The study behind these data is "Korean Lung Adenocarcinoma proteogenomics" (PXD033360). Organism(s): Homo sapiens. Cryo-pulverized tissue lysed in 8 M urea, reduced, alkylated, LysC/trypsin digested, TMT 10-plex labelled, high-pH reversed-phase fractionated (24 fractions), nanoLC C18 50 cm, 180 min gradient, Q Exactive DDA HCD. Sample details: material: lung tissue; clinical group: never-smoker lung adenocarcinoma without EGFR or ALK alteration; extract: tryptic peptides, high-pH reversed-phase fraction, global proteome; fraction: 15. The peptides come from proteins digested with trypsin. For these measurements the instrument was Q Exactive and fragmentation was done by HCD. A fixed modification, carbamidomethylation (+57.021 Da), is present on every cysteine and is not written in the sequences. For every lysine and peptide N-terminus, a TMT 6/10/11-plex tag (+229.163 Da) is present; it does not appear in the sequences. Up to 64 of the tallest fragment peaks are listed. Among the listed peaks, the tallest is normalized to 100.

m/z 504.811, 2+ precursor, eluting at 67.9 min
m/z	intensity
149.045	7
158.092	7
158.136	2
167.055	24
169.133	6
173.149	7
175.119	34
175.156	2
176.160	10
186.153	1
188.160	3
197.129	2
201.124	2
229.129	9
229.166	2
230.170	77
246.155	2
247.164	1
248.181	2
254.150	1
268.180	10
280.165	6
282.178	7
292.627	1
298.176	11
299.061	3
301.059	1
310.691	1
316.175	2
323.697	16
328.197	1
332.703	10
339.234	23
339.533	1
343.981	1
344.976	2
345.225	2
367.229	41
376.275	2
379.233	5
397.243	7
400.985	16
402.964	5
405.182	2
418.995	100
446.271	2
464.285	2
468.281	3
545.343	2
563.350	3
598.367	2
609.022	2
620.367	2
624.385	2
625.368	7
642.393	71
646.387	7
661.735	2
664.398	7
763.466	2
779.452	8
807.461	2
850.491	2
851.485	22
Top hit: HPVTVAR (prob. 0.99)
Mods: only the fixed ones; Intensity explained: 56%; Bond coverage: 6 of 6; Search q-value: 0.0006; From protein: Versican core protein (VCAN, P13611); Location: 306-312; Order not shown by the fragments: none
What each peak is:
149.045	7	?
158.092	7	y1-17
158.136	2	?
167.055	24	?
169.133	6	?
173.149	7	?
175.119	34	y1
175.156	2	?
176.160	10	?
186.153	1	?
188.160	3	?
197.129	2	?
201.124	2	?
229.129	9	y2-17
229.166	2	?
230.170	77	cleaved tag
246.155	2	y2
247.164	1	?
248.181	2	?
254.150	1	?
268.180	10	?
280.165	6	internal-PVT-18
282.178	7	?
292.627	1	?
298.176	11	internal-PVT
299.061	3	?
301.059	1	?
310.691	1	?
316.175	2	?
323.697	16	b4-18^2+
328.197	1	y3-17
332.703	10	b4^2+
339.234	23	a1
339.533	1	?
343.981	1	?
344.976	2	?
345.225	2	y3
367.229	41	b1
376.275	2	?
379.233	5	?
397.243	7	internal-PVTV
400.985	16	?
402.964	5	?
405.182	2	?
418.995	100	?
446.271	2	y4
464.285	2	b2
468.281	3	internal-PVTVA
545.343	2	y5
563.350	3	b3
598.367	2	?
609.022	2	?
620.367	2	?
624.385	2	y6-18
625.368	7	y6-17
642.393	71	y6
646.387	7	b4-18
661.735	2	?
664.398	7	b4
763.466	2	b5
779.452	8	?
807.461	2	?
850.491	2	?
851.485	22	?